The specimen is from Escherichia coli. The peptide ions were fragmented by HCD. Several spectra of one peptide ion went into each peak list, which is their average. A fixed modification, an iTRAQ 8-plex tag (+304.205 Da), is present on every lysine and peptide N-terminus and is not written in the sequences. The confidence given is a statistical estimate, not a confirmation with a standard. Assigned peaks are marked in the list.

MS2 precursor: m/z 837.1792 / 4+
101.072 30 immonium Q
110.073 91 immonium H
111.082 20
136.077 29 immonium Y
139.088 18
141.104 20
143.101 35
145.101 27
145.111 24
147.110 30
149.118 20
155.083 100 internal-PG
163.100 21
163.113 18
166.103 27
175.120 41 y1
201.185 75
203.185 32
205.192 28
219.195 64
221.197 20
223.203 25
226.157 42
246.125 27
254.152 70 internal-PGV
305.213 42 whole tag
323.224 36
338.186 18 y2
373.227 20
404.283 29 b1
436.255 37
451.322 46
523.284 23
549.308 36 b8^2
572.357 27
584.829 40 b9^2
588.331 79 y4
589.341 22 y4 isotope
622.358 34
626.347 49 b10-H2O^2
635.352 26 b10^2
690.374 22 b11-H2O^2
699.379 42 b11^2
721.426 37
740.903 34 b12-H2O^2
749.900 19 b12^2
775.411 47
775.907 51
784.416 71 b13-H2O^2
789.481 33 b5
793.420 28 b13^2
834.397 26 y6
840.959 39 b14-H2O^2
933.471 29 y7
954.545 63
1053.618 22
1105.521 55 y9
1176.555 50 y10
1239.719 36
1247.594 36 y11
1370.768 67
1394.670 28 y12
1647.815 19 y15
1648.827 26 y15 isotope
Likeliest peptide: VQSGIHGNATQTSIPGVFAAGDVMDHIYR
Conf.: 0.99
Runners-up: n/a
Modifications: only the fixed ones | Molecular formula: C139[13C]7H229N42[15N]O45S | Calculated monoisotopic mass: 3344.6879 Da | Bond coverage: 18 of 28 | Protein match: Thioredoxin reductase (trxB, P0A9P4) | Location: 266-294 | Organism: Escherichia coli | Residues whose order the peaks leave open: Q2-I5, H6-N8, P15-V17, G21-D22, M24-D25, H26-I27